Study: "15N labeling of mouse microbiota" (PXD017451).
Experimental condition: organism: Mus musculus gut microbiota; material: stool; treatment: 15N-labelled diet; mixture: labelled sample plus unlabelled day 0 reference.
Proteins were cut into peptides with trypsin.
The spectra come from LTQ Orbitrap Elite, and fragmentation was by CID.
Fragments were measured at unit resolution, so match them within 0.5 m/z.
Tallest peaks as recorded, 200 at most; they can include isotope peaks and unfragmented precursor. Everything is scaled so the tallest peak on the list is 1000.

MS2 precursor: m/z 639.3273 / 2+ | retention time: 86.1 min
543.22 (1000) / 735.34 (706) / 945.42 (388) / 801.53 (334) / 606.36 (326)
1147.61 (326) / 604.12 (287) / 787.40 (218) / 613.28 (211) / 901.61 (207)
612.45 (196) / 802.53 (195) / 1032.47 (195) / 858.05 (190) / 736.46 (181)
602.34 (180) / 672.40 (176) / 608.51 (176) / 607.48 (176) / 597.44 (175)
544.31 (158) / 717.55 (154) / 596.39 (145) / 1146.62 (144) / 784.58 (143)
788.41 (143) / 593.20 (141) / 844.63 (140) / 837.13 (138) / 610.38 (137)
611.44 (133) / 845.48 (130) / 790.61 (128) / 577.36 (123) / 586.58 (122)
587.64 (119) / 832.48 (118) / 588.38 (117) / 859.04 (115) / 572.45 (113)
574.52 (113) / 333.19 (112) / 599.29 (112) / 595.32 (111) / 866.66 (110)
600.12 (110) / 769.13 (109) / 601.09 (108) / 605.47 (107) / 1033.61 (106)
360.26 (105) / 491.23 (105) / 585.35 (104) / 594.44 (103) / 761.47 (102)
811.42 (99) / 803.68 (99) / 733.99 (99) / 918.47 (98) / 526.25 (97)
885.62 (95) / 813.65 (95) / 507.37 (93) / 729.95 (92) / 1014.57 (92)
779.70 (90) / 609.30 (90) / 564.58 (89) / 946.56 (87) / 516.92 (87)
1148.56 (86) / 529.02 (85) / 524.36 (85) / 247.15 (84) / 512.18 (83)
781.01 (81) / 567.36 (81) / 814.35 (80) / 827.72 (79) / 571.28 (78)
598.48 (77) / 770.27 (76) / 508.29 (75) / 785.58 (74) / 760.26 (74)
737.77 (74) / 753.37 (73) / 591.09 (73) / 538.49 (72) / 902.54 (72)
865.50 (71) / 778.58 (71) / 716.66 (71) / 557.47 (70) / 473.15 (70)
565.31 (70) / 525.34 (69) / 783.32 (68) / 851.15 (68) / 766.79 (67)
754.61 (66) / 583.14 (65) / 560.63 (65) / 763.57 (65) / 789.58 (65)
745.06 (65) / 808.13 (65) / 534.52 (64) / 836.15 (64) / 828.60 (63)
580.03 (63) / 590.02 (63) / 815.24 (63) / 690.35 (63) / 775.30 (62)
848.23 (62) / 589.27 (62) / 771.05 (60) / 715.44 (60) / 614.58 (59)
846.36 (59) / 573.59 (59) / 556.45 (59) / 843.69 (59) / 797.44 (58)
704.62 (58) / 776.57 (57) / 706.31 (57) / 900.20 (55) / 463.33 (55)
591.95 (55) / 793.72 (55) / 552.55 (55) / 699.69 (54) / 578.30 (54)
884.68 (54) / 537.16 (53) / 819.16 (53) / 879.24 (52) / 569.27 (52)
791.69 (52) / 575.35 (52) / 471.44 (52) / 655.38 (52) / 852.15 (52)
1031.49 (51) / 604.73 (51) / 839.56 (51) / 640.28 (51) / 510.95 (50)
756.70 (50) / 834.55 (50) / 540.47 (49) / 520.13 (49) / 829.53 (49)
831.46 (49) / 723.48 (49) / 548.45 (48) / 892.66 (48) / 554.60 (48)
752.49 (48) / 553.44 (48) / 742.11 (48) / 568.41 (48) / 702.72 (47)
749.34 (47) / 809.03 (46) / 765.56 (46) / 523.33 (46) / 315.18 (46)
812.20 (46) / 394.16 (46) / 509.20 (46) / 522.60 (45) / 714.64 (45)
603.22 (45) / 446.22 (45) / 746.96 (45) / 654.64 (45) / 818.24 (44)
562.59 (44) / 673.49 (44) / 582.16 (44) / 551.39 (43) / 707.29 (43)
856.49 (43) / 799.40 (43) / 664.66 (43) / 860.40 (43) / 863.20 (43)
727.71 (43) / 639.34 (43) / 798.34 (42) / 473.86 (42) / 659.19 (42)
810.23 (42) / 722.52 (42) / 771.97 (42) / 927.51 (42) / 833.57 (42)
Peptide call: VFLMDEPLSNL (prob. 0.99)
Modified residues: none
Monoisotopic mass: 1276.6373 Da
Mass error: +2.1 ppm
Matched intensity: 26%
Precursor neutral mass: 1276.640 Da
Cleavage: one end was not made by the enzyme
Explained peaks: 247.15: b2; 315.18: y3-H2O; 333.19: y3; 360.26: b3; 446.22: y4; 463.33: a4; 491.23: b4; 526.25: y5-NH3; 543.22: y5; 544.31: y5 M+1; 606.36: b5; 655.38: y6-NH3; 672.40: y6; 673.49: y6 M+1; 735.34: b6; 736.46: b6 M+1; 787.40: y7; 788.41: y7 M+1; 814.35: b7-H2O; 832.48: b7; 833.57: b7 M+1; 918.47: y8; 927.51: b8-H2O; 945.42: b8; 946.56: b8 M+1; 1031.49: y9; 1032.47: b9; 1033.61: b9 M+1; 1146.62: b10